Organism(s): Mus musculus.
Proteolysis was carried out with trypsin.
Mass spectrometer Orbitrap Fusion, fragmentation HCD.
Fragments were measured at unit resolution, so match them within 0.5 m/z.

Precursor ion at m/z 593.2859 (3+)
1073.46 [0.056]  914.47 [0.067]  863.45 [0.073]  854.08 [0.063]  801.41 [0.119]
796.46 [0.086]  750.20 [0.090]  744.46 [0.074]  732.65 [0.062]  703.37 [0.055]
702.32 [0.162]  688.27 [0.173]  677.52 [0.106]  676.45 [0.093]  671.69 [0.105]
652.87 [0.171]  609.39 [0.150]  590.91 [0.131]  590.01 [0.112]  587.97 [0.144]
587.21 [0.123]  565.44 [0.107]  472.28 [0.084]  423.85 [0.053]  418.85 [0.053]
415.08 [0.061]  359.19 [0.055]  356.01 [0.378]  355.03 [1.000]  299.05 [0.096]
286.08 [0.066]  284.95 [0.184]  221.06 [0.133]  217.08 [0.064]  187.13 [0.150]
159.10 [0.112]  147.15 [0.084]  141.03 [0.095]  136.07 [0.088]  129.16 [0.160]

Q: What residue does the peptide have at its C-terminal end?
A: K, lysine.

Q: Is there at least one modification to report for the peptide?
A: The answer is no.

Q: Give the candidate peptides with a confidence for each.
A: ADSEASSGPLLDDKASSK [99%]

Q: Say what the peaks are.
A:
| m/z | ion |
|---|---|
| 147.15 | y1 |
| 750.20 | y7 |
| 863.45 | y8 |
| 1073.46 | y10 |
| 609.39 | y12++ |
| 652.87 | y13++ |
| 688.27 | y14++ |
| 796.46 | y16++ |
| 854.08 | y17++ |
| 187.13 | b2 |
| 129.16 | y1-H2O |
| 217.08 | y2-NH3 |
| 159.10 | a2 |